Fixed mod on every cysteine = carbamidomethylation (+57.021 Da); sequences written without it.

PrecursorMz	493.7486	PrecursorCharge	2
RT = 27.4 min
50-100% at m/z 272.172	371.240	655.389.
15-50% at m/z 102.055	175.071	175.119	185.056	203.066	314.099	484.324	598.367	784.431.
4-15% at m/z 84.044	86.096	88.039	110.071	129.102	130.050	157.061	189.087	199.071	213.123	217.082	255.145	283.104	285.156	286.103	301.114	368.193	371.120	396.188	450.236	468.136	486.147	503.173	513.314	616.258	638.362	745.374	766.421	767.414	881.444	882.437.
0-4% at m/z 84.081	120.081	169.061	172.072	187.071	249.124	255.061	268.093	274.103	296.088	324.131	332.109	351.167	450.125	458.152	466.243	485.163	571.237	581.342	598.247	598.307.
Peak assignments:
175.119  y1 +R
272.172  y2 +P
371.240  y3 +V
484.324  y4 +I
598.367  y5 +N
655.389  y6 +G
784.431  y7 +E
203.066  b2 +DS
332.109  b3 +E
503.173  b5 +GN
616.258  b6 +I
255.145  y2-17
581.342  y5-17
638.362  y6-17
766.421  y7-18
185.056  b2-18
314.099  b3-18
371.120  b4-18
485.163  b5-18
486.147  b5-17
598.247  b6-18
88.039  a1
175.071  a2
169.061  int. EG-18
172.072  int. GN
187.071  int. EG
189.087  int. SE-28
199.071  int. SE-18
217.082  int. SE
274.103  int. SEG
283.104  int. EGN-18
285.156  int. GNI
301.114  int. EGN
84.044  E-18 immonium
86.096  L/I immonium
102.055  E immonium
Rank 1: DSEGNIVPR (confidence 0.99)
Modifications: none
Mass error: -0.2 ppm
Matched intensity: 83%
Bond coverage: 7 of 8

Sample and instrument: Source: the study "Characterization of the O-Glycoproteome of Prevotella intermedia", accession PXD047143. Species sampled: Prevotella intermedia ATCC 25611 = DSM 20706. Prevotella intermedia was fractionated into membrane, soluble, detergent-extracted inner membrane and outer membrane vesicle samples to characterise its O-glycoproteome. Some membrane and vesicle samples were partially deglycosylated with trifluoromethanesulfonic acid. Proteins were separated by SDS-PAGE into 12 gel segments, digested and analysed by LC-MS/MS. Conditions of this sample: strain: ATCC 25611. Proteolytic enzyme: trypsin. MS instrument: Orbitrap Fusion Lumos.